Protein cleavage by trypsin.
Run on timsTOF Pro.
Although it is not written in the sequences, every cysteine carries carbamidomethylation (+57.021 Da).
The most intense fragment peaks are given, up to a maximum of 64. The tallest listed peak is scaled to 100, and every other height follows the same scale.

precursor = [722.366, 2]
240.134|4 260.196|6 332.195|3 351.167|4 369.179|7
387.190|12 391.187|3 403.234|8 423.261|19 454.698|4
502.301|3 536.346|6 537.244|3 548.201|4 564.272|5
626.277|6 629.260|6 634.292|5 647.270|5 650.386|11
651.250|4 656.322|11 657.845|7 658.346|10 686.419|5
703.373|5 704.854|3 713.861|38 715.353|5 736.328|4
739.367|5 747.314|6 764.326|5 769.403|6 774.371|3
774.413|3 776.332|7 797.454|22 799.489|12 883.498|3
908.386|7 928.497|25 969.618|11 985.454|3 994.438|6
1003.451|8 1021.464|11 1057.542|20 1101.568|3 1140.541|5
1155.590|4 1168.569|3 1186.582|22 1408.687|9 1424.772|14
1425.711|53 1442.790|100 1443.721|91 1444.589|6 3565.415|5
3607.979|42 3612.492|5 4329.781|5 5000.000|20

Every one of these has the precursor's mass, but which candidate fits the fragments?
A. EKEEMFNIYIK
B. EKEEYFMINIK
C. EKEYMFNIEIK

Chosen: A (EKEEMFNIYIK).

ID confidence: very high
Matched peaks: 240.134: b2-H2O, 260.196: y2, 369.179: b3-H2O, 387.190: b3, 423.261: y3, 454.698: b7++, 536.346: y4, 629.260: b5-H2O, 647.270: b5, 650.386: y5, 657.845: y10++, 658.346: y10++ isotope, 713.861: precursor-NH3++, 776.332: b6-H2O, 797.454: y6, 908.386: b7, 928.497: y7, 1003.451: b8-H2O, 1021.464: b8, 1057.542: y8, 1168.569: y9-H2O, 1186.582: y9, 1443.721: precursor